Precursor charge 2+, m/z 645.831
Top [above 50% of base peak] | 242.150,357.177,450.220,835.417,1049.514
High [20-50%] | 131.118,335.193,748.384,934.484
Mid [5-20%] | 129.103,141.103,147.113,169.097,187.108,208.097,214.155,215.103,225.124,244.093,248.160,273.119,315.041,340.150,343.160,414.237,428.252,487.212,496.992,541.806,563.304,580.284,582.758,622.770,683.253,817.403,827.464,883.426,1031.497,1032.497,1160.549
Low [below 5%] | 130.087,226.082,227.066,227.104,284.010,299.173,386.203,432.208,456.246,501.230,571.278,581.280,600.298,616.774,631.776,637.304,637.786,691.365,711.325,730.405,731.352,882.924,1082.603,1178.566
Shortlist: {"LQDVSGQLN[Deamidated]STK": "very strong"}
Modifications: deamidation on N9 | Calculated monoisotopic mass: 1289.6463 Da | Backbone bonds with an ion: 10 of 11 | Order not shown by the fragments: L1-Q2
Explained peaks: 129.103 = y1-H2O+, 130.087 = y1-NH3+, 147.113 = y1+, 169.097 = int. VS-H2O, 187.108 = int. VS, 214.155 = a2+, 215.103 = int. DV, 225.124 = b2-NH3+, 242.150 = b2+, 244.093 = int. QD, 248.160 = y2+, 273.119 = int. SGQ, 299.173 = int. GQL, 335.193 = y3+, 340.150 = b3-NH3+, 343.160 = int. QDV, 357.177 = b3+, 386.203 = int. SGQL, 428.252 = a4+, 432.208 = y4-H2O+, 450.220 = y4+, 456.246 = b4+, 563.304 = y5+, 580.284 = y11-H2O++, 600.298 = b6+, 691.365 = y6+, 711.325 = b7-NH3+, 731.352 = y7-NH3+, 748.384 = y7+, 817.403 = y8-H2O+, 835.417 = y8+, 934.484 = y9+, 1031.497 = y10-H2O+, 1032.497 = y10-H2O+ iso1, 1049.514 = y10+, 1160.549 = y11-NH3+

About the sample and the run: Species: Homo sapiens. Digested with trypsin. Fragmentation was done with HCD.